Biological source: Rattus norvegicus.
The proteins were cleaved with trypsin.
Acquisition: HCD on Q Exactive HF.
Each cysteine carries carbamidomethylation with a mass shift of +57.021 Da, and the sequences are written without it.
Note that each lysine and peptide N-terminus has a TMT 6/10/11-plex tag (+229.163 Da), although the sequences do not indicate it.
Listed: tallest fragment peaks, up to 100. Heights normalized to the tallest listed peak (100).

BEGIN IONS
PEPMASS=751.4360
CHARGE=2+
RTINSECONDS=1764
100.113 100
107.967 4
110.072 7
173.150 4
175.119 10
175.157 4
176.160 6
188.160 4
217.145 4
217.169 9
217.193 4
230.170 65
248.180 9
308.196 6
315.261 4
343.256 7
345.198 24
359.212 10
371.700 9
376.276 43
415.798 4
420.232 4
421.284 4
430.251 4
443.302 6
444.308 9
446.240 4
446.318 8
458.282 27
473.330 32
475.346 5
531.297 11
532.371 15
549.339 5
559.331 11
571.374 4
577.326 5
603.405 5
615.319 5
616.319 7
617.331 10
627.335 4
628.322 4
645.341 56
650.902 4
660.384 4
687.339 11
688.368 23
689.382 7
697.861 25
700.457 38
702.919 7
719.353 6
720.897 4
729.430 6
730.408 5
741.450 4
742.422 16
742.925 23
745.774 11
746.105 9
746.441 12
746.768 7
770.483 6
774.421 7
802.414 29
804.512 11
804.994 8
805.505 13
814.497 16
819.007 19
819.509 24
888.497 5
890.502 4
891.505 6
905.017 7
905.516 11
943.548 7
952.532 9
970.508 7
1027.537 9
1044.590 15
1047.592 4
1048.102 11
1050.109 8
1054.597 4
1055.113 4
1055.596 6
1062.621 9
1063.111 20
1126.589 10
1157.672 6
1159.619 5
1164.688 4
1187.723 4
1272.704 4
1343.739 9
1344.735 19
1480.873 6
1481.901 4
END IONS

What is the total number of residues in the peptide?
It has 10 residues.

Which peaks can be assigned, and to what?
{"y1": 376.276, "y2": 475.346, "y3": 532.371, "y4": 603.405, "y5": 700.457, "y6": 814.497, "y7": 943.548, "y8": 1044.590, "y9": 1157.672, "b1": 345.198, "b2": 458.282, "b3": 559.331, "b4": 688.368, "b5": 802.414, "b7": 970.508, "b8": 1027.537, "b9": 1126.589, "a5": 774.421, "precursor-H2O^2+": 742.422, "precursor-NH3^2+": 742.925, "whole tag": 230.170}

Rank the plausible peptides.
DLTENPAGVK
Confidence: very high

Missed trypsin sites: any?
Zero missed sites.

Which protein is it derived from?
Pappalysin 2 (Pappa2, A0A0G2JU68), residues 110 to 119.